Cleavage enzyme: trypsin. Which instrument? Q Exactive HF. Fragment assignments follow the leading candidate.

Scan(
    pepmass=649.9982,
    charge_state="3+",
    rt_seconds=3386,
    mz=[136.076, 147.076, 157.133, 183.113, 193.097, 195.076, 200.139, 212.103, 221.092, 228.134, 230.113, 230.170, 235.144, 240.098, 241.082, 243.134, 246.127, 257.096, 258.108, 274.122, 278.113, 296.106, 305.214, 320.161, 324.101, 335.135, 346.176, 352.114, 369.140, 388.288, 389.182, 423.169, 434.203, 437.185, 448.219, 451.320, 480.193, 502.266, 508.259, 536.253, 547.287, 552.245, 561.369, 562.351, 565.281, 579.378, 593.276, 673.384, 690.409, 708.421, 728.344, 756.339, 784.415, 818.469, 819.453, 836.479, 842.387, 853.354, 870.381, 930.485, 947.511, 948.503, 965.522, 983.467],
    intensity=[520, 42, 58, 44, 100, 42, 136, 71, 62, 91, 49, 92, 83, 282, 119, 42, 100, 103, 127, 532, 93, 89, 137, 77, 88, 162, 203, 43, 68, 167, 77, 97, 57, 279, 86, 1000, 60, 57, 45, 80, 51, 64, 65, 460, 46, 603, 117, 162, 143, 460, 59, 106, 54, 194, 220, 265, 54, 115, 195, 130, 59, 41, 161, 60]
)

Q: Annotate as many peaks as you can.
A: immonium Y = 136.076, internal-GY-CO = 193.097, internal-NI-CO = 200.139, internal-GY = 221.092, internal-NI = 228.134, internal-EQ-CO = 230.113, internal-EQ-H2O = 240.098, internal-IE = 243.134, a2 = 246.127, internal-EQ = 258.108, b2 = 274.122, internal-YN = 278.113, internal-C(+57.02)Y-CO = 296.106, whole tag = 305.214, internal-YVG = 320.161, internal-C(+57.02)Y = 324.101, internal-GYN = 335.135, internal-C(+57.02)YV = 423.169, internal-VGYN = 434.203, b3 = 437.185, internal-GYNI = 448.219, y1 = 451.320, internal-C(+57.02)YVG = 480.193, a4 = 508.259, b4 = 536.253, y2-H2O = 561.369, y2-NH3 = 562.351, a5 = 565.281, y2 = 579.378, b5 = 593.276, y3-H2O = 690.409, y3 = 708.421, a6 = 728.344, b6 = 756.339, y4-H2O = 818.469, y4-NH3 = 819.453, y4 = 836.479, a7 = 842.387, b7-NH3 = 853.354, b7 = 870.381, y5-H2O = 947.511, y5-NH3 = 948.503, y5 = 965.522, b8 = 983.467

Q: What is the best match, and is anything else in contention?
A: LC(+57.02)YVGYNIEQEQK(+304.21)
Estimated confidence: confident

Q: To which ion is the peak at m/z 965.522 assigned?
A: That's y5 at m/z 965.522, in other words the last 5 residues (EQEQK), charge 1+.